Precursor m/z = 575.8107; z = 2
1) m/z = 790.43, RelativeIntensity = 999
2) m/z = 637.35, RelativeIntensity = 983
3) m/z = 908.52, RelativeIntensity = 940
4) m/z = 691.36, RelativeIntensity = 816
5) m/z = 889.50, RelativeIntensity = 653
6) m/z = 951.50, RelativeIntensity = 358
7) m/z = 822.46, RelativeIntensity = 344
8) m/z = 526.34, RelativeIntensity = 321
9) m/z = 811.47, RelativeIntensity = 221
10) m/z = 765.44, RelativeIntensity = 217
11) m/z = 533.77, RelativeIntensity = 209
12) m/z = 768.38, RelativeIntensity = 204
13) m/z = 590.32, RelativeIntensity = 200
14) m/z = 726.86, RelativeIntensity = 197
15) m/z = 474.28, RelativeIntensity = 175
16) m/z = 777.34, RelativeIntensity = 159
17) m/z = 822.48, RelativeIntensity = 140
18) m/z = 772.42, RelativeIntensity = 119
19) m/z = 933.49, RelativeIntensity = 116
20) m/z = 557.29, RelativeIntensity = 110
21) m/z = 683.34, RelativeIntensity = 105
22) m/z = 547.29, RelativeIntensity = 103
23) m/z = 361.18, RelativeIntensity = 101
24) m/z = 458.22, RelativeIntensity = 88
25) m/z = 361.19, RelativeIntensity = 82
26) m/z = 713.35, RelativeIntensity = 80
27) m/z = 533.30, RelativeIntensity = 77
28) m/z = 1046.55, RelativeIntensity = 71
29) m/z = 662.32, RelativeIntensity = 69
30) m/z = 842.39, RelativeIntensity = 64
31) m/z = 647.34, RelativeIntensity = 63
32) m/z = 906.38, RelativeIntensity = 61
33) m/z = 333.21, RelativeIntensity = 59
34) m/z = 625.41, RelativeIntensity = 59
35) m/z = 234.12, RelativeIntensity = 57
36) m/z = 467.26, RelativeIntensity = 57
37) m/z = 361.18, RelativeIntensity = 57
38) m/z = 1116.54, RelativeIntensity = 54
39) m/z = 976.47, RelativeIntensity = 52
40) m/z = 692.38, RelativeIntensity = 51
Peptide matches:
  NFVVTGAEVSK (99%)
Chemical formula: C51H83N13O17
Calculated mass: 1149.6030 Da
Share of listed intensity explained: 34%
Stretches of unproven order: N1-F2, A7-E8, V9-K11
Fragment annotation: 234.12 is a2 | 333.21 is y3 | 361.19 is b3 | 533.30 is y5 | 590.32 is y6 | 691.36 is y7 | 772.42 is y8-H2O | 790.43 is y8 | 889.50 is y9

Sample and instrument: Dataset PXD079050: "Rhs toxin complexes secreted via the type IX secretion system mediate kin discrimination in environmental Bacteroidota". The sample under study is from Chryseobacterium nematophagum. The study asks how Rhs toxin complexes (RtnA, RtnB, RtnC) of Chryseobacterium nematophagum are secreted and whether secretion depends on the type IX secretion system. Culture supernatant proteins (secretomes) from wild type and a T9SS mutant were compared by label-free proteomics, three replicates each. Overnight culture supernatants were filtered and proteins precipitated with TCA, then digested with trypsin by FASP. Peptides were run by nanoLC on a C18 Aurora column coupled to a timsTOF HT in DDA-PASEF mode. The sample: material: culture supernatant (secreted proteins); genotype: wild type; time: overnight culture; extract: TCA precipitation. Digestion protease: trypsin. The instrument in this experiment was timsTOF HT.